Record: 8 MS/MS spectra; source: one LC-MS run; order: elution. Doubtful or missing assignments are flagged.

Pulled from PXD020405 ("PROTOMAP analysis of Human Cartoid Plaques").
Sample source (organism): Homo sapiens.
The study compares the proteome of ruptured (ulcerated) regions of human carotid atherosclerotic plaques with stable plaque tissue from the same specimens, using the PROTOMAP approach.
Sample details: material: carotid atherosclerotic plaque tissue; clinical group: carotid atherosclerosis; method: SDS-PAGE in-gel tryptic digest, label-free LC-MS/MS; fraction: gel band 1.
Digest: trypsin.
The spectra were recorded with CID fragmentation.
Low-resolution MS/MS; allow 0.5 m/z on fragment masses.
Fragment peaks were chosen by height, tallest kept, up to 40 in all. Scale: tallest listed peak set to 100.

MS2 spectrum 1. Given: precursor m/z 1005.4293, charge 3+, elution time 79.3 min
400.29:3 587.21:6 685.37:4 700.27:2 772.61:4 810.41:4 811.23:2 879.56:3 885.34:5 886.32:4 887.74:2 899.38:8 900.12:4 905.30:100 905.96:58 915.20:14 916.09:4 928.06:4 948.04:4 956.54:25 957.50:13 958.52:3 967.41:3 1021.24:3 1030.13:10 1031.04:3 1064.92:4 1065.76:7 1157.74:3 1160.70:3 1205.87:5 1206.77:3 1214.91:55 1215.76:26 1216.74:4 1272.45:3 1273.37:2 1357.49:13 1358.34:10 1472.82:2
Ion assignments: none
Best candidate: unassigned

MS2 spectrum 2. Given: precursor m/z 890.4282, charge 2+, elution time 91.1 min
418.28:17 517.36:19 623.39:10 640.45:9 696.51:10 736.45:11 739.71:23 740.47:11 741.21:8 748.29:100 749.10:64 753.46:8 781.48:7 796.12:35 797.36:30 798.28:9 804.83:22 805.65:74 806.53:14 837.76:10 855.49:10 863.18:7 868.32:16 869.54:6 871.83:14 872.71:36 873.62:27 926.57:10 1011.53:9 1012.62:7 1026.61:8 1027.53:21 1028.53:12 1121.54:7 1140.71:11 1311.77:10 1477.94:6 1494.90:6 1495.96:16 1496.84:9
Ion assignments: none
Best candidate: unassigned

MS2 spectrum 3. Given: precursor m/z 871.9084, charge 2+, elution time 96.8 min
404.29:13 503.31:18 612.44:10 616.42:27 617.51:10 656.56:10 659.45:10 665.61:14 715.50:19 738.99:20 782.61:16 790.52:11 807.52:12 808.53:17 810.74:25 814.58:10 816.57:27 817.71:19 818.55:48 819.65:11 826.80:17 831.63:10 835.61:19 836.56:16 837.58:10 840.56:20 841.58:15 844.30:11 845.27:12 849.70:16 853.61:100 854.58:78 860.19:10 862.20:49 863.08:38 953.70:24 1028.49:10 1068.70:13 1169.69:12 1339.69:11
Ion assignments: none
Best candidate: unidentified

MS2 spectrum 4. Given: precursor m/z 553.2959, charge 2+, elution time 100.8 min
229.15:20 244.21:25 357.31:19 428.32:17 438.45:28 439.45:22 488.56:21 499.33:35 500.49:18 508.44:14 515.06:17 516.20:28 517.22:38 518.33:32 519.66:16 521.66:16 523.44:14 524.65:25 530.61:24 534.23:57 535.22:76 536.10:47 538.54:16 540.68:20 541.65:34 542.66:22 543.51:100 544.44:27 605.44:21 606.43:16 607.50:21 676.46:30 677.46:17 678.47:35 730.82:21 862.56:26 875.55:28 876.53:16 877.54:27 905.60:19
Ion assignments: none
Best candidate: no confident match

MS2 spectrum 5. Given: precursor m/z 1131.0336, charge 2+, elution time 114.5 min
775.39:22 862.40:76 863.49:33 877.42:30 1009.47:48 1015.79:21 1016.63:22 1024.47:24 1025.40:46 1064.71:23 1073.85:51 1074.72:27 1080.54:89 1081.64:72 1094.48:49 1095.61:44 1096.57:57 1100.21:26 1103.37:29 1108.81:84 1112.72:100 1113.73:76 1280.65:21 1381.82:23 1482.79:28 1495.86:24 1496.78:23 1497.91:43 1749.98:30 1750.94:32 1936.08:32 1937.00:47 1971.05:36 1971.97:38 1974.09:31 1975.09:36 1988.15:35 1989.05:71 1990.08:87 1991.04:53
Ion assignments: 775.39 y7, 862.40 y8, 863.49 y8 M+1, 1009.47 y9, 1016.63 y20-H2O++, 1064.71 b11-H2O, 1080.54 y10, 1081.64 y10 M+1, 1280.65 y12, 1381.82 b14-H2O, 1937.00 y19
Best candidate: NPLGEGP(+15.99)VSNTVAFSTESADPR [very low]

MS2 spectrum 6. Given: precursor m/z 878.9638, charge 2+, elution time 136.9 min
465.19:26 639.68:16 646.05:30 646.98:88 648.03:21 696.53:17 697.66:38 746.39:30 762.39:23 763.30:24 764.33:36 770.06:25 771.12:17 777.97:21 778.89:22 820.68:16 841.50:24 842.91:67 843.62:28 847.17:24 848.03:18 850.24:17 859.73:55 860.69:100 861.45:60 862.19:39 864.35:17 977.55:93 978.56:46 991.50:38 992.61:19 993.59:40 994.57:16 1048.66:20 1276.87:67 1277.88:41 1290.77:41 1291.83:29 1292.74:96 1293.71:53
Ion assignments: 465.19 b4, 646.98 y12++, 697.66 y13++, 746.39 b7-H2O, 764.33 b7, 770.06 y14-H2O++, 778.89 y14++, 993.59 y9, 994.57 y9 M+1, 1292.74 y12, 1293.71 y12 M+1
Best candidate: VTYTPMAP(+15.99)GSYLISIK [very low]; or VTYTPM(+15.99)APGSYLISIK [very low]

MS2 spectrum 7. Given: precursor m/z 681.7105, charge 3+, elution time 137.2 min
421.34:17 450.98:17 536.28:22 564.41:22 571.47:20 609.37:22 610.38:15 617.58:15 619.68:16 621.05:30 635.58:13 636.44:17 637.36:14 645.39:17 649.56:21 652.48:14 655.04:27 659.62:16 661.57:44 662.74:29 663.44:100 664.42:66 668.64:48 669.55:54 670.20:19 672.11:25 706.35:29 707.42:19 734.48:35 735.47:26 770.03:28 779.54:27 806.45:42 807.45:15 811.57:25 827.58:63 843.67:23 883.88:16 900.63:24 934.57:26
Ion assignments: none
Best candidate: none found

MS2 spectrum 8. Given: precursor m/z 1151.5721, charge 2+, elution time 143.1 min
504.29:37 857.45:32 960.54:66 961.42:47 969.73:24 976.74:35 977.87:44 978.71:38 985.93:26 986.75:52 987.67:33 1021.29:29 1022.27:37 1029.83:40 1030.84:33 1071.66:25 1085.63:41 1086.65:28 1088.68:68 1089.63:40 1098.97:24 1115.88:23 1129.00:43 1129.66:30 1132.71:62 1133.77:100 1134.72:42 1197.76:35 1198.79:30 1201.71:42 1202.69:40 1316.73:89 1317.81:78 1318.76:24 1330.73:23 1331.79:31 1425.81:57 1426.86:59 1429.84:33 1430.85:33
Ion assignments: 504.29 y4, 960.54 y8, 961.42 y8 M+1, 1071.66 y9-NH3, 1088.68 y9, 1089.63 y9 M+1, 1201.71 y10, 1202.69 y10 M+1, 1316.73 y11, 1317.81 y11 M+1, 1429.84 y12, 1430.85 y12 M+1
Best candidate: EISP(+15.99)DTTLLDLQNNDISELR [very low]